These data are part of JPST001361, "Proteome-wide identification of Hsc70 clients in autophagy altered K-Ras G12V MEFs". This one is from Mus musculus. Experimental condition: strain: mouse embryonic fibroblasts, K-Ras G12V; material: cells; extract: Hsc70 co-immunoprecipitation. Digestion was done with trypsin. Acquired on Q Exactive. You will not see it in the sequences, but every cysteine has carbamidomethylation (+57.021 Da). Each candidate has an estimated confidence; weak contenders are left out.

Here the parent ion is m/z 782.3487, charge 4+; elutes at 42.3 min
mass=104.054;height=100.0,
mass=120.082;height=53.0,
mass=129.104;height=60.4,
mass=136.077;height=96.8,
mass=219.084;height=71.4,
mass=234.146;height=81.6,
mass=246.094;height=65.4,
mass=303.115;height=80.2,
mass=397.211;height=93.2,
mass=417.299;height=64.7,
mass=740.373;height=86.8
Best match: MNGQPQENYKNTPPTMDTDGSYFLYSK (low)
Observed mass: 3125.366 Da
Peaks accounted for: M immonium at 104.054, Y immonium at 136.077, y3 at 397.211, y2 at 234.146, b3 at 303.115, b2 at 246.094, F immonium at 120.082